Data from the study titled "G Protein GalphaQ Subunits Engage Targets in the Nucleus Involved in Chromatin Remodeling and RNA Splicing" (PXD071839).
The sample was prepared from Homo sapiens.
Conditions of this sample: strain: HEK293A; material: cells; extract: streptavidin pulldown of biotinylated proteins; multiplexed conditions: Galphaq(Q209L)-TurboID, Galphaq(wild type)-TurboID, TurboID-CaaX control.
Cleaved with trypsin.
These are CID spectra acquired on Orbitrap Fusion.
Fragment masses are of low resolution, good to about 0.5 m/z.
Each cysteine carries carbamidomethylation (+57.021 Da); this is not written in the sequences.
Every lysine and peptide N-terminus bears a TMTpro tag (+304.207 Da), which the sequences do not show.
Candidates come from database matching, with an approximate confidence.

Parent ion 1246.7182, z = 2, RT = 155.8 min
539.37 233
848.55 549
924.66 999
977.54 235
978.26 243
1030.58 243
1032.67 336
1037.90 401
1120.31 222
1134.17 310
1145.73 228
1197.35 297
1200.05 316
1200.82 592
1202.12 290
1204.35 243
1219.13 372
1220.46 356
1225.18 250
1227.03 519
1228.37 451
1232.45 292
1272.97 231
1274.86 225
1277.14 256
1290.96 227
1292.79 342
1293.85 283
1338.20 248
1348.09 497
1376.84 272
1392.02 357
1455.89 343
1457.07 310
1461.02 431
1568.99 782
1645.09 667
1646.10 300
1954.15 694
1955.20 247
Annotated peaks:
y8	924.66
y9	1037.90
y10	1200.82
y12	1461.02
y14	1645.09
y17	1954.15
y17^2+	977.54
b2	539.37
b5	848.55
b7	1032.67
b8	1145.73
b9	1292.79
b10	1455.89
b11	1568.99
b9-H2O	1274.86
b9 13C	1293.85
b10 13C	1457.07
y14 13C	1646.10
y17 13C	1955.20
Proposed sequence: SFPPDAILFYIPQIVQALR
Estimated confidence: highly likely
Mods: only the fixed ones
Elemental formula: C114[13C]7H187N25[15N]2O29
Monoisotopic mass: 2491.4164 Da
Share of listed intensity explained: 56%
Bond coverage: 7 of 18
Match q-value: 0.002
Source protein: Phosphatidylinositol 4-kinase alpha (PI4KA, P42356)
Residues: 1644-1662
Protein's organism: Homo sapiens
Observed mass: 2491.422 Da
Residues the ladder does not order: S1-F2, P3-D5, A6-I7, P12-R19